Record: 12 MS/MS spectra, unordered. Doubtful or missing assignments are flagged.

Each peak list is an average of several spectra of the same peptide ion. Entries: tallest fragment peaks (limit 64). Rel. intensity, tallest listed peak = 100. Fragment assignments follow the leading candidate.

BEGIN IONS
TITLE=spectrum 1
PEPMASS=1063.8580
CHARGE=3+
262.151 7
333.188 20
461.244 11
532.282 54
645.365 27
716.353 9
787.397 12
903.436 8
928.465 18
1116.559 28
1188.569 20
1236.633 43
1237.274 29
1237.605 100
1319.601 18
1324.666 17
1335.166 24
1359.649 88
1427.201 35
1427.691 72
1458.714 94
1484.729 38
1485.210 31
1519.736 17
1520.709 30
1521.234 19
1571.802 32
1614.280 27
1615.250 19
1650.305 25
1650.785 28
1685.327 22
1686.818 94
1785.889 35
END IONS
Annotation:
y15: 1686.818
y13: 1458.714
y12: 1359.649
y5: 532.282
y16: 1785.889
y14: 1571.802
y10: 1116.559
y6: 645.365
y3: 333.188
y4: 461.244
y2: 262.151
Best hit: M(ox)EQRRLASTEWVDIVNEENEVIAQASR, leaning, 80%; MEQRRLASTEW(ox)VDIVNEENEVIAQASR, doubtful, 5%
The fragments leave the site open.

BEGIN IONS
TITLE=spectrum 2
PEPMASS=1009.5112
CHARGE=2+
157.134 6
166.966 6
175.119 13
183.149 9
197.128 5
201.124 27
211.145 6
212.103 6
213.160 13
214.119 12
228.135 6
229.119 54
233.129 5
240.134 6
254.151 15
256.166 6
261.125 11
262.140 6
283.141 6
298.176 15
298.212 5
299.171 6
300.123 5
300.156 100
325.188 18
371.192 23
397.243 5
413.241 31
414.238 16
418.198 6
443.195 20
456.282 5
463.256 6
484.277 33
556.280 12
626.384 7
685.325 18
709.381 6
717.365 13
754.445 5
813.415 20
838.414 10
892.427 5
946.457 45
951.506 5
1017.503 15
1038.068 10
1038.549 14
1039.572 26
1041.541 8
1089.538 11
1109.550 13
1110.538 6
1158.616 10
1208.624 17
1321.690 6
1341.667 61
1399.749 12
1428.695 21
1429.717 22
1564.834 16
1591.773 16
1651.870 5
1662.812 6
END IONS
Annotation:
b3: 300.156
b2: 229.119
b5: 484.277
b4: 413.241
a2: 201.124
int(APC(cm)L): 443.195
b8-H2O: 813.415
int(PGVA): 325.188
b13-H2O: 1208.624
b4 M+1: 414.238
int(PGV): 254.151
int(GVAA): 299.171
int(ALA): 256.166
int(AAP): 240.134
int(GVA): 228.135
int(LAL): 298.212
a5: 456.282
Best hit: DLALAYSPGVAAPC(cm)LEIEK, tentative, 60%

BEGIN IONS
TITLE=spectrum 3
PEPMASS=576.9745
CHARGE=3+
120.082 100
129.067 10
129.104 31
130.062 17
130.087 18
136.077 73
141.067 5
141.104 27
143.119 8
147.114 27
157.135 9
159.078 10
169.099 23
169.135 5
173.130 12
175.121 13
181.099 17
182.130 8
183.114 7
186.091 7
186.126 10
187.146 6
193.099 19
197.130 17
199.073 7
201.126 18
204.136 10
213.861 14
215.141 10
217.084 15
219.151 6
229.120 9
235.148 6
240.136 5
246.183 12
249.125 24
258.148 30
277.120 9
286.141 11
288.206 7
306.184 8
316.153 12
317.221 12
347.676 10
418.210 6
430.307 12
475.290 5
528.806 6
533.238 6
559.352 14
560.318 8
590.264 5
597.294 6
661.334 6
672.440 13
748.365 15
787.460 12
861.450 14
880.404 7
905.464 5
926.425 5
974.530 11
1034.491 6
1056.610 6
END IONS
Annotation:
y1-H2O: 129.104
y1: 147.114
y1-NH3: 130.087
y5: 559.352
y6: 672.440
y7: 787.460
y4: 430.307
y3: 317.221
y2: 246.183
Best hit: A(me3)PAIVM(ox)DDADLELAVK, leaning, 70%; A(me3)PAIVM(ox)DDADIELAVK, doubtful, 20%

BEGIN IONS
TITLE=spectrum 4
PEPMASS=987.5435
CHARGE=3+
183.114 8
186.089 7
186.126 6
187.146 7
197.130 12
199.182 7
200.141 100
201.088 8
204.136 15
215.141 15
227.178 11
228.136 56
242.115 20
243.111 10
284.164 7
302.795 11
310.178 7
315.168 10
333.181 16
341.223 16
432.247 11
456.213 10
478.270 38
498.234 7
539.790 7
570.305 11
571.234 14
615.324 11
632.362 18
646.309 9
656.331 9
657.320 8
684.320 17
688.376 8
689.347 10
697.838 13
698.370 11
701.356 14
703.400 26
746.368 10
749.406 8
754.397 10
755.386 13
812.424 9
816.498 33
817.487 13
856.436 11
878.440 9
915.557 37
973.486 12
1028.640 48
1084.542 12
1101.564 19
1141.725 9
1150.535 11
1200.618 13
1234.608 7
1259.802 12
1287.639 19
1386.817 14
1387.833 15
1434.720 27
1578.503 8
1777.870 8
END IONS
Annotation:
y10: 1028.640
y9: 915.557
y8: 816.498
y7: 703.400
y6: 632.362
y3: 333.181
y2: 204.136
y14 M+1: 1387.833
y14: 1386.817
y8 M+1: 817.487
b2-CH4SO: 197.130
y4: 432.247
y3-H2O: 315.168
y11: 1141.725
y2-H2O: 186.126
Best hit: M(ox)LRTMVDDLKNQLGSTIIVLATVVEGK, tentative, 55%; MLRTM(ox)VDDLKNQLGSTIIVLATVVEGK, doubtful, 35%
The fragments leave the site open.

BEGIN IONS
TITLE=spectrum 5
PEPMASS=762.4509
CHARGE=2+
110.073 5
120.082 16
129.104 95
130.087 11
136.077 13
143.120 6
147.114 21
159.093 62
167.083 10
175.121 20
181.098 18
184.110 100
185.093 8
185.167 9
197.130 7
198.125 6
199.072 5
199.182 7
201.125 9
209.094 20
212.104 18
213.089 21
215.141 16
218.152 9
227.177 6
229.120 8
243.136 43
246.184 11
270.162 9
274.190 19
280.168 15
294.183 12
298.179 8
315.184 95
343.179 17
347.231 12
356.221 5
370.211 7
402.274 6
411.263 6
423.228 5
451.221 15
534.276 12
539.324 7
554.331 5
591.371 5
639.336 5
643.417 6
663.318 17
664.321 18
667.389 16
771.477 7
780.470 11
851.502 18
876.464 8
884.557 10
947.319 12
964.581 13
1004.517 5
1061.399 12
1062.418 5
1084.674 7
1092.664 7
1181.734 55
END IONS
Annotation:
a2: 315.184
a1: 129.104
imm(W): 159.093
y11: 1181.734
y1: 147.114
b2: 343.179
int(PSILQQ): 667.389
int(PSI-H2O): 280.168
y1-NH3: 130.087
y8: 884.557
y2-NH3: 201.125
y2: 218.152
int(PSI): 298.179
y10: 1084.674
int(LQQ): 370.211
y7: 771.477
int(PSILQ): 539.324
y6: 643.417
y4: 402.274
int(PSIL): 411.263
y11^2+: 591.371
Best hit: (cam)-VWPSILQQIAIAK, confident, 99%

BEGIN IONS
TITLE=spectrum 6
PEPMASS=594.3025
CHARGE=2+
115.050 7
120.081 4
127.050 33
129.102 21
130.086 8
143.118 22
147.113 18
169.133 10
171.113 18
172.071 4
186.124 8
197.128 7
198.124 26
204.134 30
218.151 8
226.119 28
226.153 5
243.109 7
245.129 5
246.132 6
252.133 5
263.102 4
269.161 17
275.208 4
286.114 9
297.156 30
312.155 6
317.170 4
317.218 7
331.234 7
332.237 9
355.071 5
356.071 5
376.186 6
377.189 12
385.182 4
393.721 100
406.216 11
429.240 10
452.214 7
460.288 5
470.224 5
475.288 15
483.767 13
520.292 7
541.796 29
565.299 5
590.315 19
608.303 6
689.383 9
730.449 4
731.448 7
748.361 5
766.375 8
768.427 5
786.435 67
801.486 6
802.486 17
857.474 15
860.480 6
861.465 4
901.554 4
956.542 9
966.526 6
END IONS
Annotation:
y8^2+: 393.721
y8: 786.435
y2: 204.134
y1-H2O: 129.102
y6: 590.315
y1: 147.113
y5: 475.288
y9: 857.474
y9^2+: 429.240
y10: 956.542
y7: 689.383
y1-NH3: 130.086
y2-H2O: 186.124
y3: 317.218
int(PVD): 312.155
int(PVDGT): 470.224
y8-H2O: 768.427
Best hit: (succ)-MVAPVDGTIGK, confident, 99%

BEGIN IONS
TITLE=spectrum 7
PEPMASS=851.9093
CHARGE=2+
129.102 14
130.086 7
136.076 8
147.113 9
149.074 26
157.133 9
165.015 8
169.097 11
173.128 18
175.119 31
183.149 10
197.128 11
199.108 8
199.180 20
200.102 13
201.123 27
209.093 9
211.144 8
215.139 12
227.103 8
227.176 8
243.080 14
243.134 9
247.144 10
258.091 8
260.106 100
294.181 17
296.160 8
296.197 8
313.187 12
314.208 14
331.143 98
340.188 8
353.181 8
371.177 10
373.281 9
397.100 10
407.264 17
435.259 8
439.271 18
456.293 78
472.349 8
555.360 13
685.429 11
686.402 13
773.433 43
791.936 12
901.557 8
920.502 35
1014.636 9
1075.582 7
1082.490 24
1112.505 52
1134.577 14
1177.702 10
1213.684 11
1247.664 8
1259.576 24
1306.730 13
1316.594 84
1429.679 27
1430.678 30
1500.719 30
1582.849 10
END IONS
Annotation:
b2: 260.106
b3: 331.143
y4: 456.293
y7: 773.433
y8: 920.502
y1: 175.119
b2-NH3: 243.080
y6: 686.402
y5: 555.360
int(QAL): 313.187
Best hit: MQALGFC(diox)FSMVPAIR, confident, 98%

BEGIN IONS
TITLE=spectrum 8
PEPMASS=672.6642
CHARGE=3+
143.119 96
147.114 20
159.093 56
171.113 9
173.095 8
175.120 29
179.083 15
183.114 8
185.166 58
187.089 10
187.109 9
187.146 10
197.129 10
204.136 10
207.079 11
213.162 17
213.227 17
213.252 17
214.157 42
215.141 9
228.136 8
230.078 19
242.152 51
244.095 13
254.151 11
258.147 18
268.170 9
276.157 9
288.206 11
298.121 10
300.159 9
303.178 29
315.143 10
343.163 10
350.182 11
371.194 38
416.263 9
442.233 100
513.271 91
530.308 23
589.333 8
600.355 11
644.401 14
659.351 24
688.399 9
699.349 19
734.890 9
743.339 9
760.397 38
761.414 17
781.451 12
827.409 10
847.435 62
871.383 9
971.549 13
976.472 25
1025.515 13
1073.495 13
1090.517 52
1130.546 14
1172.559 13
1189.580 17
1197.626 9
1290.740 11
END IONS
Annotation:
b4: 442.233
a1: 143.119
b5: 513.271
y8: 847.435
imm(W): 159.093
y10: 1090.517
b2: 242.152
a2: 214.157
y7: 760.397
b3: 371.194
y3: 303.178
y1: 175.120
y9: 976.472
y6: 659.351
y5: 530.308
b6: 699.349
y11: 1189.580
y10-NH3: 1073.495
int(NE): 244.095
y11-NH3: 1172.559
b7: 827.409
int(WQ): 315.143
int(VNE): 343.163
b1: 171.113
y4: 416.263
int(QV): 228.136
Best hit: (cam)-IAEAAWQVNESTENIGAR, confident, 99%

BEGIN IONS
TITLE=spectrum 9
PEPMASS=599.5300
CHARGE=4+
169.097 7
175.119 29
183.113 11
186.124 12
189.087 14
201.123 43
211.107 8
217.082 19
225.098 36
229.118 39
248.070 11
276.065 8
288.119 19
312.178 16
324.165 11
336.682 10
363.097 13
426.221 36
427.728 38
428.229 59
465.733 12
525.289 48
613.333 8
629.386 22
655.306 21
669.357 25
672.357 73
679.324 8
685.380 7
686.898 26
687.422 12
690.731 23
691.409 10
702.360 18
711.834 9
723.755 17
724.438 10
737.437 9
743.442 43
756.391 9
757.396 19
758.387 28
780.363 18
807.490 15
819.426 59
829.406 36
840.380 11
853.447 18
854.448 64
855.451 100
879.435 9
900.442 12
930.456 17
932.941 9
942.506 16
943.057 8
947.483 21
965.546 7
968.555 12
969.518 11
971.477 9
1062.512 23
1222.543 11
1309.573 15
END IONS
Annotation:
y5: 672.357
y6: 819.426
y4: 525.289
y3: 426.221
y1: 175.119
y8: 1062.512
y7: 947.483
b3: 288.119
y7-NH3: 930.456
y2: 312.178
y7-NH3^2+: 465.733
y5^2+: 336.682
Best hit: (cm)-AASEAVKDAALSC(cm)DQFFVNHR, fairly confident, 90%

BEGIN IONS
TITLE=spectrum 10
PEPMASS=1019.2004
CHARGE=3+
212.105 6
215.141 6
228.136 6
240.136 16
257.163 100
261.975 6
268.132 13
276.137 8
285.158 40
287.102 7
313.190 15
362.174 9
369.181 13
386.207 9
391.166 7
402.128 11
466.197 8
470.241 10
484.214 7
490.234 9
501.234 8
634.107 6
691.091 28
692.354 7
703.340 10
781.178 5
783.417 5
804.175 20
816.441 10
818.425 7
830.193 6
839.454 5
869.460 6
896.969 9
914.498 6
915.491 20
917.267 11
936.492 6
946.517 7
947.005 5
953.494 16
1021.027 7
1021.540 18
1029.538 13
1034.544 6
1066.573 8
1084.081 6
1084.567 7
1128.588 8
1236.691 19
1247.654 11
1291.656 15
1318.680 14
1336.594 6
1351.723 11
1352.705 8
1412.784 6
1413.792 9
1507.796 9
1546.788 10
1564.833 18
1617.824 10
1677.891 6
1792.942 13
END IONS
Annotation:
b19-H2O^2+: 953.494
y12: 1318.680
y11: 1247.654
y15: 1617.824
y14: 1546.788
y13-H2O: 1413.792
b11-H2O: 1066.573
b11: 1084.567
y6: 692.354
b2: 212.105
b17^2+: 869.460
Best hit: NPEAMAASLKAQLLADLADLDVLSTEDLK, fairly confident, 90%

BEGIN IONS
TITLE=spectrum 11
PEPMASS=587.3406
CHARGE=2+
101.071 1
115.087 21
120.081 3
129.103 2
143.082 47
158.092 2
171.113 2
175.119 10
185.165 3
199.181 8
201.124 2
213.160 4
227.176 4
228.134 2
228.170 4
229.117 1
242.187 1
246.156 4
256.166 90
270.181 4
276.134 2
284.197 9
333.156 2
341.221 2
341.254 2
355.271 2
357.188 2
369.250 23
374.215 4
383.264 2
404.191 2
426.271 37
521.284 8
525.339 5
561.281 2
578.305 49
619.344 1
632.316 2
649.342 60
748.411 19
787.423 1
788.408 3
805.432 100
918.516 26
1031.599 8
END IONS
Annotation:
y8: 805.432
b2: 256.166
y6: 649.342
y5: 578.305
b1: 143.082
b4: 426.271
y9: 918.516
b3: 369.250
a1: 115.087
y7: 748.411
y1: 175.119
int(LLG): 284.197
y10: 1031.599
y4: 521.284
int(LL-CO): 199.181
b5: 525.339
a2: 228.170
int(LL): 227.176
y3: 374.215
y2: 246.156
int(LGV): 270.181
imm(F): 120.081
y8-NH3: 788.408
a3: 341.254
int(LG): 171.113
y3-NH3: 357.188
y5-NH3: 561.281
int(GFQ): 333.156
int(LLGV): 383.264
int(FQ): 276.134
y6-NH3: 632.316
int(AGFQ): 404.191
int(LGVA): 341.221
y1-NH3: 158.092
int(GVA): 228.134
imm(Q): 101.071
Best hit: (carb)-VLLGVAGFQAR, confident, 99%

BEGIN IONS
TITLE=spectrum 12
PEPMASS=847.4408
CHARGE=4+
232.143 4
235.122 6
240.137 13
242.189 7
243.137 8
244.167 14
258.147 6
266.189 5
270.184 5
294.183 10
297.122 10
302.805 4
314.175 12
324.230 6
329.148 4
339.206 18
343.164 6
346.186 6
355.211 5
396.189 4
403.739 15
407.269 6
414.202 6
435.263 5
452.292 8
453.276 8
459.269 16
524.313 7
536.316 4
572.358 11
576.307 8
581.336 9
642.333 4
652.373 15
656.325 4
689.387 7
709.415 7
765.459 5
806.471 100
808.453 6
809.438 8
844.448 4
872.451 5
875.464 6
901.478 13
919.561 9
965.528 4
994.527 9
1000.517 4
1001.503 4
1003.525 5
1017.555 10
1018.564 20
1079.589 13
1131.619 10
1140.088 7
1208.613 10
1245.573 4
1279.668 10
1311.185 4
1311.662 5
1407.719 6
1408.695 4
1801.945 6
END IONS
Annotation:
y7: 806.471
int(PIQ): 339.206
y4: 459.269
y7^2+: 403.739
int(EK-H2O): 240.137
y9: 1079.589
y16^2+: 901.478
int(LEA): 314.175
y5: 572.358
y11: 1279.668
y10: 1208.613
y8: 919.561
int(LE): 243.137
y14^2+: 809.438
b4: 453.276
y6: 709.415
int(PILEA): 524.313
y20^2+: 1140.088
int(LND): 343.164
y3: 346.186
int(EK): 258.147
y12: 1407.719
int(PH): 235.122
int(ALND): 414.202
y16: 1801.945
int(PIL): 324.230
y6^2+: 355.211
b4-H2O: 435.263
b12-NH3: 1311.662
y23^2+: 1311.185
y2: 232.143
int(QAE): 329.148
y17^2+: 965.528
y15-NH3^2+: 844.448
Best hit: (cm)-APILEALNDLGYEKPSPIQAEC(cam)IPHLLNGR, confident, 98%

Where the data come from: Material from Escherichia coli was analysed. Spectra were acquired by HCD fragmentation.